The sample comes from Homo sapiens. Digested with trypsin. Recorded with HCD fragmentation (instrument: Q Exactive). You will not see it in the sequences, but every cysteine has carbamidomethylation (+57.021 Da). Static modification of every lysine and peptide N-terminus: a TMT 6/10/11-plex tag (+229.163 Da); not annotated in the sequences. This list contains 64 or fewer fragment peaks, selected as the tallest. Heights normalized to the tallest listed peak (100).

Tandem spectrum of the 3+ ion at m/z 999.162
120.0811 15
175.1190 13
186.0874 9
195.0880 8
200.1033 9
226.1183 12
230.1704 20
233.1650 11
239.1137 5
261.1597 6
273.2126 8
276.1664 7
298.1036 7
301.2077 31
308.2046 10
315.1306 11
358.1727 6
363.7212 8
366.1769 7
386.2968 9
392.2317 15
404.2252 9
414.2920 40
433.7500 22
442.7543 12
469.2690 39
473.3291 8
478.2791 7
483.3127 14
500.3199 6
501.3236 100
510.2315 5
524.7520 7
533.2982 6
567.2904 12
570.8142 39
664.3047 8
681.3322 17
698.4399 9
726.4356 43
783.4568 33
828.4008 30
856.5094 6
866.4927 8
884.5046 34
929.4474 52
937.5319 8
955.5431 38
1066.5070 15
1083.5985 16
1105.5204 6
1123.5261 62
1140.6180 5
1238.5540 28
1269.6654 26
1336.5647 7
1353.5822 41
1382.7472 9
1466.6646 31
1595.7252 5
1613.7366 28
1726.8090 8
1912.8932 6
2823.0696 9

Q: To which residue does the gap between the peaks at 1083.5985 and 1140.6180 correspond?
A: Here the gap is 57.0195, a match for glycine (G) with its residue mass of 57.0215.

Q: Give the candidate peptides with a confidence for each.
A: ALSPQGTAQGELFLDDGHTFNYQTR
Match probability: 0.99

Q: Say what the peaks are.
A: immonium F at 120.0811, y1 at 175.1190, int QG at 186.0874, int GH at 195.0880, int AQ at 200.1033, int PQ at 226.1183, cleaved tag at 230.1704, int LF-CO at 233.1650, int HT at 239.1137, int LF at 261.1597, a1 at 273.2126, y2 at 276.1664, b1 at 301.2077, int QGE at 315.1306, int QGTA at 358.1727, a2 at 386.2968, y3 at 404.2252, b2 at 414.2920, a3 at 473.3291, b3-H2O at 483.3127, b3 at 501.3236, y8-H2O++ at 524.7520, y4 at 567.2904, y5-NH3 at 664.3047, y5 at 681.3322, a5 at 698.4399, b5 at 726.4356, b6 at 783.4568, y6 at 828.4008, a7 at 856.5094, b7-H2O at 866.4927, b7 at 884.5046, y7 at 929.4474, b8-H2O at 937.5319, b8 at 955.5431, y8 at 1066.5070, b9 at 1083.5985, y9-H2O at 1105.5204, y9 at 1123.5261, b10 at 1140.6180, y10 at 1238.5540, b11 at 1269.6654, y11-NH3 at 1336.5647, y11 at 1353.5822, b12 at 1382.7472, y12 at 1466.6646, y13-H2O at 1595.7252, y13 at 1613.7366, y14 at 1726.8090, y16 at 1912.8932

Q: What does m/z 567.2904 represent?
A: The annotation at m/z 567.2904 is y4, which stands for the last 4 residues (YQTR), charge 1+.

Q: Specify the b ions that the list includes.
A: b1, b2, b3, b5, b6, b7, b8, b9, b10, b11 and b12.